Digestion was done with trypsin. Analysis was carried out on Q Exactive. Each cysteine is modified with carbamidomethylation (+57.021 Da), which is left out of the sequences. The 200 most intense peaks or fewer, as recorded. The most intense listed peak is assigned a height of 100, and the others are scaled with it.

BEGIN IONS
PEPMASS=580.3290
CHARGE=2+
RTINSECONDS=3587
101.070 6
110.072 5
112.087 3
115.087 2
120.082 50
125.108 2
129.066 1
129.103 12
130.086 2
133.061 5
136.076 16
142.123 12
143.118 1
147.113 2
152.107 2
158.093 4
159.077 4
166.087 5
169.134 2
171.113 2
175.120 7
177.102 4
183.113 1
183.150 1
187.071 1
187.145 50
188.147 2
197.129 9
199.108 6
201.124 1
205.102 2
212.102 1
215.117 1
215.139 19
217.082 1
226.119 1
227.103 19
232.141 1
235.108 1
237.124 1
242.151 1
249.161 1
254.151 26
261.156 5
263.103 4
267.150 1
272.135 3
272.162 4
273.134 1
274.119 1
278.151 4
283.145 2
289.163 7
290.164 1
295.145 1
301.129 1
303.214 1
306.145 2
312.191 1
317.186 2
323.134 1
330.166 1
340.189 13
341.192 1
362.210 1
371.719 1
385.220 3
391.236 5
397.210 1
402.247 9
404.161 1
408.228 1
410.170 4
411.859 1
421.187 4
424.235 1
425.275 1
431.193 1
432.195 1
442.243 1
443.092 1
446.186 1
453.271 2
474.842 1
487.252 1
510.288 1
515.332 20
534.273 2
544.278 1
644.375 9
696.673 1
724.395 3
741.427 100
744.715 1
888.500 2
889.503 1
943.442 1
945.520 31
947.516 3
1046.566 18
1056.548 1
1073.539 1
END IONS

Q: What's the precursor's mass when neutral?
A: The m/z less the proton mass (1.00728), all multiplied by 2, is 1158.643 Da.

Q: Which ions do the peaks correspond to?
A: 175.120 y1, 232.141 y2, 289.163 y3, 402.247 y4, 515.332 y5, 644.375 y6, 741.427 y7, 888.500 y8, 945.520 y9, 1046.566 y10, 215.139 b2, 272.162 b3, 158.093 y1-NH3, 215.117 y2-NH3, 272.135 y3-NH3, 385.220 y4-NH3, 724.395 y7-NH3, 362.210 y7-H2O++, 197.129 b2-H2O, 254.151 b3-H2O, 187.145 a2, 143.118 internal-LG-CO, 159.077 internal-TG, 171.113 internal-LG, 199.108 internal-PE-CO, 227.103 internal-PE, 306.145 internal-TGF, 340.189 internal-PEI, 431.193 internal-GFPE, 453.271 internal-PEIL, 112.087 Imm-R-NH3, 120.082 Imm-F, 188.147 a2 13C, 290.164 y3 13C, 341.192 internal-PEI 13C, 432.195 internal-GFPE 13C, 889.503 y8 13C

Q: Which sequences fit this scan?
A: {"ITGFPEILGGR": 0.99}
Probably mixed in: TIDFFLCNK, charge 2, m/z 579.29; its peaks: 147.113 y1, 261.156 y2, 330.166 b3, 421.187 y3, 534.273 y4, 943.442 y7